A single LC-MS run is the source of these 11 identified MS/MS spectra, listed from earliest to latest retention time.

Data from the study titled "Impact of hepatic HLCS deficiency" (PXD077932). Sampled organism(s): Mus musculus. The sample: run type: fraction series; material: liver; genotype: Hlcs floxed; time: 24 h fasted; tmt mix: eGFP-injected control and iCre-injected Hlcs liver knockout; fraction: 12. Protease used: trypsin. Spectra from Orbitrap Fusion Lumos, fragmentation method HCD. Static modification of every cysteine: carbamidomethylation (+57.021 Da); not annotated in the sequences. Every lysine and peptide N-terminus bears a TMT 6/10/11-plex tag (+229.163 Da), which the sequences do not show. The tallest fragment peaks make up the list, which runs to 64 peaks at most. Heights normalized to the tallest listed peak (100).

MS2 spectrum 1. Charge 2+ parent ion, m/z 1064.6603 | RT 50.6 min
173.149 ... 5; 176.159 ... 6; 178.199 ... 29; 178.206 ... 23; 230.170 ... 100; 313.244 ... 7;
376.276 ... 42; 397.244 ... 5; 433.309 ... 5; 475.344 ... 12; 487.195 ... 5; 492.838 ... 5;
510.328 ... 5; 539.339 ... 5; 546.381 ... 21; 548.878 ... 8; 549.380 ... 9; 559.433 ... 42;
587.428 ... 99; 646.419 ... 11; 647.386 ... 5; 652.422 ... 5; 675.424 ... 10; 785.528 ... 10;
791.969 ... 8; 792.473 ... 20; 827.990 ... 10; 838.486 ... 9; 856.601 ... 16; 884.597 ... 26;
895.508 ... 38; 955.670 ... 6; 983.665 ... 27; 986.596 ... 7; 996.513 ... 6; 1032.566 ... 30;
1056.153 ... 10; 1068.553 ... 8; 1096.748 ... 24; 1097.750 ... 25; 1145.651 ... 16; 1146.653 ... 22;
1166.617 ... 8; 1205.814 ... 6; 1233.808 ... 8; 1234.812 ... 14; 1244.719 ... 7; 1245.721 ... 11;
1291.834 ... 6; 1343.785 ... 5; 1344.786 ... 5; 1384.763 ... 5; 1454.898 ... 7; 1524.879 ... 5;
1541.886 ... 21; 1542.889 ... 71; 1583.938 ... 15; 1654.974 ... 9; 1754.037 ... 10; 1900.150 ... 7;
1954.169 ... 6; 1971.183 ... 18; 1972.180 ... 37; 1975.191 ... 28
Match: KPTVVLHGYEAVK - almost certain
Peak annotations: 230.170: intact tag, 376.276: y1, 397.244: int. PTVV, 475.344: y2, 487.195: int. HGYE, 510.328: int. PTVVL, 546.381: y3, 548.878: b6^2+, 549.380: b6^2+ iso1, 559.433: a1, 587.428: b1, 647.386: int. PTVVLH, 675.424: y4, 785.528: b3, 791.969: b10^2+, 838.486: y5, 856.601: a4, 884.597: b4, 895.508: y6, 955.670: a5, 983.665: b5, 1032.566: y7, 1056.153: precursor-17^2+, 1096.748: b6, 1097.750: b6 iso1, 1145.651: y8, 1146.653: y8 iso1, 1205.814: a7, 1233.808: b7, 1244.719: y9, 1343.785: y10, 1344.786: y10 iso1, 1541.886: y12

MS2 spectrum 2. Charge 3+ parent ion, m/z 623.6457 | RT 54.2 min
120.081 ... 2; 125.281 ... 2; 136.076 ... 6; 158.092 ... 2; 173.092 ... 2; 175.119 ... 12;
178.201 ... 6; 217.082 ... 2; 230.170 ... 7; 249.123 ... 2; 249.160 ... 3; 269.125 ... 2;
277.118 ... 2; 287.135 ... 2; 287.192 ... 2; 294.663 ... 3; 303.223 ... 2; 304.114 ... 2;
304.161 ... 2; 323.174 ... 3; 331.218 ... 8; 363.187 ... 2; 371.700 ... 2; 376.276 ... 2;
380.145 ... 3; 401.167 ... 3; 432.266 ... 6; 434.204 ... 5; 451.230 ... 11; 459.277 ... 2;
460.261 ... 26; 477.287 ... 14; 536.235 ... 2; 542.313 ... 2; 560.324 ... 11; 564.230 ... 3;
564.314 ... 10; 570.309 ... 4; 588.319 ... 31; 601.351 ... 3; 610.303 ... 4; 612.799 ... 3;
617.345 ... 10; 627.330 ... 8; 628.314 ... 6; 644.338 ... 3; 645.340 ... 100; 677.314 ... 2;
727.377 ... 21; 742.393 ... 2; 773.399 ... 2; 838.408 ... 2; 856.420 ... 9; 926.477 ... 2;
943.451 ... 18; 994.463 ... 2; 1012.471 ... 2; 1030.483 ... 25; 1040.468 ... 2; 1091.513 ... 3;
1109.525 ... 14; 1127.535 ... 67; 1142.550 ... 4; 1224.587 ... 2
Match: TEQGPPSSEYIFER - almost certain
Species: Mus musculus
Peak annotations: 120.081: imm(F), 136.076: imm(Y), 158.092: y1-17, 175.119: y1, 217.082: int. SE, 230.170: intact tag, 249.123: int. FE-28, 277.118: int. FE, 287.135: y2-17, 303.223: a1, 304.114: int. SSE, 304.161: y2, 331.218: b1, 380.145: int. SEY, 401.167: int. PSSE, 432.266: a2, 434.204: y3-17, 451.230: y3, 460.261: b2, 560.324: a3, 564.230: int. PSSEY, 564.314: y4, 570.309: b3-18, 588.319: b3, 612.799: y10^2+, 617.345: a4, 627.330: b4-18, 628.314: b4-17, 645.340: b4, 677.314: int. PSSEYI, 727.377: y5, 742.393: b5, 838.408: y6-18, 856.420: y6, 926.477: b7, 943.451: y7, 1012.471: y8-18, 1030.483: y8, 1109.525: y9-18, 1127.535: y9, 1142.550: b9, 1224.587: y10

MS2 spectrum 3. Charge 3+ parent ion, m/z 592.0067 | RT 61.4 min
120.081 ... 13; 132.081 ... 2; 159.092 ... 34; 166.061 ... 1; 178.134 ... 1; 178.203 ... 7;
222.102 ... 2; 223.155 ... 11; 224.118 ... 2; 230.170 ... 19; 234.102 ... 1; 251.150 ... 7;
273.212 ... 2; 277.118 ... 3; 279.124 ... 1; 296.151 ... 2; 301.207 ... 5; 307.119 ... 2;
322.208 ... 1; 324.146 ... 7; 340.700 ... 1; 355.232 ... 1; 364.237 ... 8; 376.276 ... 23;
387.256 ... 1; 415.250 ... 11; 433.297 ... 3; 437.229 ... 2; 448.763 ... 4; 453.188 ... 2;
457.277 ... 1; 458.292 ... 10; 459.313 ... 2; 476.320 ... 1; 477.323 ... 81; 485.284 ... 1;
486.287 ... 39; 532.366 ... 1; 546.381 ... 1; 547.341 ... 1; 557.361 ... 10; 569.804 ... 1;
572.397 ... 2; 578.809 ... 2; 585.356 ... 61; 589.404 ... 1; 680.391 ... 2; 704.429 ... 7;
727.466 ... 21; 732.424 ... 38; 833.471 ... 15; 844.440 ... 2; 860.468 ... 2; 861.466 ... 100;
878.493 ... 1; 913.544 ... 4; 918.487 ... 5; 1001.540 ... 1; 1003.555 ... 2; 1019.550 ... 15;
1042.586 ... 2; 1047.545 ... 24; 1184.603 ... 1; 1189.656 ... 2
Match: ANAVFEWHITK - almost certain
Species: Mus musculus
Peak annotations: 120.081: imm(F), 159.092: imm(W), 223.155: int. HI-28, 230.170: intact tag, 251.150: int. HI, 273.212: a1, 277.118: int. FE, 296.151: int. WH-28, 301.207: b1, 324.146: int. WH, 355.232: y4-18^2+, 364.237: y4^2+, 376.276: y1, 387.256: a2, 415.250: b2, 437.229: int. WHI, 448.763: y5-17^2+, 453.188: int. EWH, 457.277: y5^2+, 458.292: a3, 459.313: y2-18, 477.323: y2, 486.287: b3, 557.361: a4, 572.397: y3-18, 585.356: b4, 680.391: y9^2+, 704.429: a5, 727.466: y4, 732.424: b5, 833.471: a6, 844.440: b6-17, 861.466: b6, 913.544: y5, 1019.550: a7, 1042.586: y6, 1047.545: b7, 1184.603: b8, 1189.656: y7

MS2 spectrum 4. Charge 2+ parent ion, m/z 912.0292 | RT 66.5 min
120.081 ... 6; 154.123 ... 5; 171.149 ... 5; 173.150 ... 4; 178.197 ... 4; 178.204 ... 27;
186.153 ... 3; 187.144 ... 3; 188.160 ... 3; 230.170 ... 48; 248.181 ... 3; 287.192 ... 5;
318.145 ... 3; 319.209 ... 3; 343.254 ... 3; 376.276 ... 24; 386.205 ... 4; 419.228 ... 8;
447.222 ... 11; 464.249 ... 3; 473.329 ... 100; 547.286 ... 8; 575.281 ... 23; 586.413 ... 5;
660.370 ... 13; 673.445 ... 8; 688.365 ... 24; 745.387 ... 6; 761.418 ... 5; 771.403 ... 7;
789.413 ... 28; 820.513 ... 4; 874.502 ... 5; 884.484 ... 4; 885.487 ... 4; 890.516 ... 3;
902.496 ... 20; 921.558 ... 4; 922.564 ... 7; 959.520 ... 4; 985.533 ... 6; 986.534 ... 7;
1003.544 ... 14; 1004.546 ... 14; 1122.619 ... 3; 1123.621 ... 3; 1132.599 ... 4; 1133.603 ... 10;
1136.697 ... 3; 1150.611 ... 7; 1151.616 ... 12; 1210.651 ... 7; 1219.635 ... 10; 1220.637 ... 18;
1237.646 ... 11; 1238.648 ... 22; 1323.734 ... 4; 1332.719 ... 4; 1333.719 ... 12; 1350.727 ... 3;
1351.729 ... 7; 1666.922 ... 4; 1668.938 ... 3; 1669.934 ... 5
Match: GCQLTLTFSIPK - almost certain
Species: Mus musculus
Peak annotations: 120.081: imm(F), 230.170: intact tag, 287.192: b1, 376.276: y1, 419.228: a2, 447.222: b2, 473.329: y2, 547.286: a3, 575.281: b3, 586.413: y3, 660.370: a4, 673.445: y4, 688.365: b4, 761.418: a5, 771.403: b5-18, 789.413: b5, 820.513: y5, 874.502: a6, 884.484: b6-18, 885.487: b6-18 iso1, 902.496: b6, 921.558: y6, 985.533: b7-18, 1003.544: b7, 1004.546: b7 iso1, 1122.619: a8, 1123.621: a8 iso1, 1132.599: b8-18, 1150.611: b8, 1219.635: b9-18, 1237.646: b9, 1332.719: b10-18, 1350.727: b10

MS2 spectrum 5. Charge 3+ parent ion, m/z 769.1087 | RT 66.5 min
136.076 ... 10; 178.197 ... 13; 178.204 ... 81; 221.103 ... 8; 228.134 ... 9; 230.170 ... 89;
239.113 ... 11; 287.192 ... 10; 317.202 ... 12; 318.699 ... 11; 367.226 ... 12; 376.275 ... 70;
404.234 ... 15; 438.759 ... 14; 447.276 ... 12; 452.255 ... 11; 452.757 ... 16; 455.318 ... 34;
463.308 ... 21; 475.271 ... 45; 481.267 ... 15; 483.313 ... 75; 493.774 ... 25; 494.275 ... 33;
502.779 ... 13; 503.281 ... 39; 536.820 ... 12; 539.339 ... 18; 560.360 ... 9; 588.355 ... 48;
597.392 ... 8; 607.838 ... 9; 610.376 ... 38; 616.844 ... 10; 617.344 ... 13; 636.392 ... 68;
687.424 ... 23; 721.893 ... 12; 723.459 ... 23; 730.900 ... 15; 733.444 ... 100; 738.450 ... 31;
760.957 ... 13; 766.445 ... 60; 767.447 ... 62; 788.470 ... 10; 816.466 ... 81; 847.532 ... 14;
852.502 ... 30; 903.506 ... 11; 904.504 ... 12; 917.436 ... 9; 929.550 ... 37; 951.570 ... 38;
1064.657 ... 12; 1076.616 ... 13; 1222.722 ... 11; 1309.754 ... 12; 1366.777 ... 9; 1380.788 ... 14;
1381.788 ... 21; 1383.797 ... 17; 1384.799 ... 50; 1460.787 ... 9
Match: GPVPWHTINLDLPPYK - almost certain
Species: Mus musculus
Peak annotations: 136.076: imm(Y), 230.170: intact tag, 287.192: b1, 318.699: y3^2+, 367.226: y4^2+, 376.275: y1, 452.255: b6^2+, 455.318: a3, 483.313: b3, 493.774: b7-18^2+, 502.779: b7^2+, 539.339: y2, 636.392: y3, 733.444: y4, 738.450: a5, 766.445: b5, 903.506: b6, 904.504: b6 iso1, 1384.799: y10-18

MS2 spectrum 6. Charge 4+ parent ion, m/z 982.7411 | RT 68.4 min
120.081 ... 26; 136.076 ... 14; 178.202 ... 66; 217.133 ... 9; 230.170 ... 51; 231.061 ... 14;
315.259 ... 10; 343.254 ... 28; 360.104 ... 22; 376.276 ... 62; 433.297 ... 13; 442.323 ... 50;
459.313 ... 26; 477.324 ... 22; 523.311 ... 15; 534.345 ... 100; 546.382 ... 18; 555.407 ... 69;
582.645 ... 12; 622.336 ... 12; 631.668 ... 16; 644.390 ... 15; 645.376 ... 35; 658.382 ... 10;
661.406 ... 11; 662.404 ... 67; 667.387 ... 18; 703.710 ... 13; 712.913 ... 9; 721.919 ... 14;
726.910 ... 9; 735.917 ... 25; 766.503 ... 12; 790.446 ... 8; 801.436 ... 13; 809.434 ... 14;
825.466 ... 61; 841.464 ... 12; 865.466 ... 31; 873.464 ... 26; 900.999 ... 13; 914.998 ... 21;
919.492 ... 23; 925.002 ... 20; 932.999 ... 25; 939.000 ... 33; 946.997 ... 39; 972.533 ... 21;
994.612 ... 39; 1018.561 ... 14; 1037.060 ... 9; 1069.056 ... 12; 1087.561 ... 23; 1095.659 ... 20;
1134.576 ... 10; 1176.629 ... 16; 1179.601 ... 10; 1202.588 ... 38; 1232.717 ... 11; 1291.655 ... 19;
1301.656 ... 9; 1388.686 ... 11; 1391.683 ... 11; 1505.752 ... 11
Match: LVLPGGIDTHTHM[Oxidation]QFPFMGSQSVDDFYQGTK - highly likely; LVLPGGIDTHTHMQFPFM[Oxidation]GSQSVDDFYQGTK - less likely
Localization is not certain.
Species: Mus musculus
Peak annotations for the first candidate: 120.081: imm(F), 136.076: imm(Y), 230.170: intact tag, 231.061: int. DD, 315.259: a1, 343.254: b1, 376.276: y1, 442.323: b2, 459.313: y2-18, 477.324: y2, 534.345: y3, 555.407: b3, 582.645: b14^3+, 631.668: b15^3+, 644.390: y4-18, 645.376: y4-17, 658.382: b11-18^2+, 662.404: y4, 667.387: b11^2+, 726.910: b12-18^2+, 735.917: b12^2+, 766.503: b6, 809.434: b13^2+, 825.466: y5, 873.464: b14^2+, 946.997: b15^2+, 972.533: y6, 994.612: b8, 1069.056: b17^2+, 1087.561: y7, 1095.659: b9, 1134.576: b18^2+, 1202.588: y8, 1232.717: b10, 1301.656: y9, 1388.686: y10

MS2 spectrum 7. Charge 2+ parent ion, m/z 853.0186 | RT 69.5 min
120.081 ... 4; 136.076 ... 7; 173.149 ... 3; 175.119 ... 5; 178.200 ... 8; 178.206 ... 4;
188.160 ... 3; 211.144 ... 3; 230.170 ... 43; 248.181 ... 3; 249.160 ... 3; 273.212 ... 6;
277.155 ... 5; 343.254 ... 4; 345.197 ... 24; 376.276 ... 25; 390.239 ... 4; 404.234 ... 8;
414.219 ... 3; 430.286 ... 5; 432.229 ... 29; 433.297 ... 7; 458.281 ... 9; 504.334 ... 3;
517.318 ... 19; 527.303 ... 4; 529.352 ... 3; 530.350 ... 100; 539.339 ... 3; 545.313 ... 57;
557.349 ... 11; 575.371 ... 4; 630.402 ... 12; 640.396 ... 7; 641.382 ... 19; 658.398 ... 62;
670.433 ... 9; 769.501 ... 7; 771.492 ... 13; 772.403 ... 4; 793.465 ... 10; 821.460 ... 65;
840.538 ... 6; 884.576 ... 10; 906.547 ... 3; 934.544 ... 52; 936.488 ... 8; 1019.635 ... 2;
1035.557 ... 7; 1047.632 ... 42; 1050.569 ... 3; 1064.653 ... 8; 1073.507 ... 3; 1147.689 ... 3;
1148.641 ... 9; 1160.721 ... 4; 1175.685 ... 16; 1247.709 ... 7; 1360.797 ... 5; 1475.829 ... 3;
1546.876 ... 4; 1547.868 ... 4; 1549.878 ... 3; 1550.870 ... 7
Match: DSLIYLLQPGK - almost certain
Species: Mus musculus
Peak annotations: 136.076: imm(Y), 230.170: intact tag, 249.160: int. IY-28, 277.155: int. IY, 345.197: b1, 376.276: y1, 390.239: int. LIY, 404.234: a2, 414.219: b2-18, 432.229: b2, 433.297: y2, 517.318: a3, 527.303: b3-18, 530.350: y3, 545.313: b3, 630.402: a4, 640.396: y4-18, 641.382: y4-17, 658.398: b4, 771.492: y5, 793.465: a5, 821.460: b5, 884.576: y6, 906.547: a6, 934.544: b6, 1019.635: a7, 1047.632: b7, 1147.689: a8, 1160.721: y8, 1175.685: b8

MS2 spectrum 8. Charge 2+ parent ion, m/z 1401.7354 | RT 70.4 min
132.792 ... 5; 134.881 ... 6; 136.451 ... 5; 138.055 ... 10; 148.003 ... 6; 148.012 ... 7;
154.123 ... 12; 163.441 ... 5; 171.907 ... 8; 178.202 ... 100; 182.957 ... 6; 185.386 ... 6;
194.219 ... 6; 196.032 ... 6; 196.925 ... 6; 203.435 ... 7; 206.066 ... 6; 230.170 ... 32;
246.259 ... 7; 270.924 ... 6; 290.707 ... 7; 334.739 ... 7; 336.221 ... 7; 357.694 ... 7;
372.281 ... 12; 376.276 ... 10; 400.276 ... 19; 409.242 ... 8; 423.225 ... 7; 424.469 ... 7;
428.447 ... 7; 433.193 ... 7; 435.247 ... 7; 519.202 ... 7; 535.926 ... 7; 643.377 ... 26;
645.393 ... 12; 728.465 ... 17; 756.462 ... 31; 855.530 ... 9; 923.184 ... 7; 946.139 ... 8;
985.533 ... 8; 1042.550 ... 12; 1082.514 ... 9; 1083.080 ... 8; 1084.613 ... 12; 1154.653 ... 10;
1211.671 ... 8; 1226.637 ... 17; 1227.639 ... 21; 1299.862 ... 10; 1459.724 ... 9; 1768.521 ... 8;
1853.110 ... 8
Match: GLWGLVNNAGISTPSGPNEWM[Oxidation]K - highly likely
Peak annotations: 230.170: intact tag, 372.281: a2, 376.276: y1, 400.276: b2, 643.377: b4, 645.393: y3-64, 728.465: a5, 756.462: b5, 855.530: b6, 985.533: y6-64, 1042.550: y7-64, 1154.653: b9, 1211.671: b10, 1226.637: y9-64, 1227.639: y9-64 iso1

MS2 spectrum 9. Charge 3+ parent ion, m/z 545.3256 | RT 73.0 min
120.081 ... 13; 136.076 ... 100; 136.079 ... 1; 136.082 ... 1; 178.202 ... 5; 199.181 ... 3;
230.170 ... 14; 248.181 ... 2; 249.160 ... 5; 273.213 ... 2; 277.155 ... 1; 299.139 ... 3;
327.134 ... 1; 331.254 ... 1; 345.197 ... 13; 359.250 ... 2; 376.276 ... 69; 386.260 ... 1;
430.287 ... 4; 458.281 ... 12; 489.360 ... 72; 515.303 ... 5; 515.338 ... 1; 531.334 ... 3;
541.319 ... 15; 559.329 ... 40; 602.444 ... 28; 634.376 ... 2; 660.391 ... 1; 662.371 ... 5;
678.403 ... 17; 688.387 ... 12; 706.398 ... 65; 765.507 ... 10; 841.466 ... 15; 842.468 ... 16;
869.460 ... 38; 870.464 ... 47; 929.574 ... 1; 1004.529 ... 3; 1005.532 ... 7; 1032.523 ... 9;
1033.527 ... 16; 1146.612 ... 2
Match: DLTFYYLIK - almost certain
Species: Mus musculus
Peak annotations: 120.081: imm(F), 136.076: imm(Y), 230.170: intact tag, 249.160: int. YL-28, 277.155: int. YL, 299.139: int. YY-28, 327.134: int. YY, 345.197: b1, 359.250: y1-17, 376.276: y1, 430.287: a2, 458.281: b2, 489.360: y2, 531.334: a3, 541.319: b3-18, 559.329: b3, 602.444: y3, 678.403: a4, 688.387: b4-18, 706.398: b4, 765.507: y4, 841.466: a5, 869.460: b5, 1004.529: a6, 1032.523: b6

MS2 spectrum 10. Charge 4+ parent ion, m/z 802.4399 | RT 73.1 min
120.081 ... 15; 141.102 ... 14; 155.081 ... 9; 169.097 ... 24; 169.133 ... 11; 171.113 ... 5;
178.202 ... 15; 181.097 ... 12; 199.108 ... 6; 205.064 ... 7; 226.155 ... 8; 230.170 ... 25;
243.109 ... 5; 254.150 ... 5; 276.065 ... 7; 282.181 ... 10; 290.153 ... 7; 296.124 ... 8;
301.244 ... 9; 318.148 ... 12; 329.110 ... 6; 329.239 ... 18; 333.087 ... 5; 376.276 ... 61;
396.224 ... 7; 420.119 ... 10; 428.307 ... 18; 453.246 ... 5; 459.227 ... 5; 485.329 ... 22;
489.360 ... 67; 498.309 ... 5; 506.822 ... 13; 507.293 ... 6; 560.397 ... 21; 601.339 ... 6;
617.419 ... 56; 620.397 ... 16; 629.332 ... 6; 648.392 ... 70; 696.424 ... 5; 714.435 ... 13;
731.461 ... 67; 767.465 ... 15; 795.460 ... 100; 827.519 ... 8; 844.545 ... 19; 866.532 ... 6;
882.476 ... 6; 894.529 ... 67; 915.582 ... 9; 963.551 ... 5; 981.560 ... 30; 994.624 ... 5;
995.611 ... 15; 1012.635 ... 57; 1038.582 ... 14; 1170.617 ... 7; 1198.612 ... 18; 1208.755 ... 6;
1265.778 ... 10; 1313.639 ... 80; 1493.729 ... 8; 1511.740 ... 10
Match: VVGYFVSGCDPTIM[Oxidation]GIGPVPAINGALK - almost certain
Species: Mus musculus
Peak annotations: 120.081: imm(F), 141.102: int. PA-28, 155.081: int. GP, 169.097: int. PA, 171.113: int. GI, 181.097: int. PT-18, 199.108: int. PT, 205.064: int. M[Oxidation]G, 230.170: intact tag, 243.109: int. NGA, 254.150: int. GPV, 276.065: int. CD, 282.181: int. PAI, 301.244: a1, 318.148: int. IM[Oxidation]G, 329.239: b1, 333.087: int. GCD, 376.276: y1, 396.224: int. PAIN, 420.119: int. SGCD, 428.307: b2, 453.246: int. PAING, 459.227: int. PTIM[Oxidation], 485.329: b3, 489.360: y2, 498.309: y8-17^2+, 506.822: y8^2+, 560.397: y3, 617.419: y4, 620.397: a4, 629.332: int. PTIM[Oxidation]GI, 648.392: b4, 714.435: y5-17, 731.461: y5, 767.465: a5, 795.460: b5, 827.519: y6-17, 844.545: y6, 866.532: a6, 894.529: b6, 915.582: y7, 963.551: b7-18, 981.560: b7, 995.611: y8-17, 1012.635: y8, 1038.582: b8, 1170.617: a9, 1198.612: b9, 1208.755: y10, 1265.778: y11, 1313.639: b10, 1493.729: b12-18, 1511.740: b12

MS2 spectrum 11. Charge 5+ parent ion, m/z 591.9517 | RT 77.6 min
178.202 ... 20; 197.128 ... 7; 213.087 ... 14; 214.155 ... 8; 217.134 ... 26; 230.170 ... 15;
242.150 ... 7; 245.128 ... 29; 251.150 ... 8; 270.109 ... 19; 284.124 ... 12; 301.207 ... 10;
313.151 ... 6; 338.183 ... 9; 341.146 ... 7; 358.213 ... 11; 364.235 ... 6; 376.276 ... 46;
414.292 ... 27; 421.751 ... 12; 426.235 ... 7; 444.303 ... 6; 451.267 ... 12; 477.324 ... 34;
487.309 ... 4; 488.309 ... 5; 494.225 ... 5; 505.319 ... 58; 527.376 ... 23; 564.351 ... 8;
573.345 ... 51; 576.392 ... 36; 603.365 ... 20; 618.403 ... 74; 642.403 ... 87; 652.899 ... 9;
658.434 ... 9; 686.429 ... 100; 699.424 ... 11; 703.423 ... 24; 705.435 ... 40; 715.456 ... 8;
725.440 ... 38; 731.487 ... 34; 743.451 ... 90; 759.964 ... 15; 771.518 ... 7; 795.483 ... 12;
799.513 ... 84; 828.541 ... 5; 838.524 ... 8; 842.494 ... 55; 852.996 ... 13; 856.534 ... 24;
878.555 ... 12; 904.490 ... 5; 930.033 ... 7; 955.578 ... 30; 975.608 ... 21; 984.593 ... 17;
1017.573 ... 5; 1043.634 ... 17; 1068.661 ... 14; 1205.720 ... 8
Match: ALLDTLQLGPDALTVHLIHEVTK - almost certain
Species: Mus musculus
Peak annotations: 213.087: int. PD, 214.155: int. LQ-28, 230.170: intact tag, 242.150: int. LQ, 251.150: int. HL, 270.109: int. GPD, 284.124: int. PDA, 301.207: b1, 338.183: int. TVH, 341.146: int. GPDA, 364.235: int. HLI, 376.276: y1, 414.292: b2, 421.751: y5^2+, 451.267: int. LTVH, 477.324: y2, 527.376: b3, 576.392: y3, 603.365: y8^2+, 642.403: b4, 652.899: y9^2+, 703.423: y10^2+, 705.435: y4, 715.456: a5, 725.440: b5-18, 743.451: b5, 759.964: y11^2+, 795.483: y12^2+, 828.541: a6, 838.524: b6-18, 842.494: y5, 852.996: y13^2+, 856.534: b6, 930.033: y15^2+, 955.578: y6, 984.593: b7, 1068.661: y7, 1205.720: y8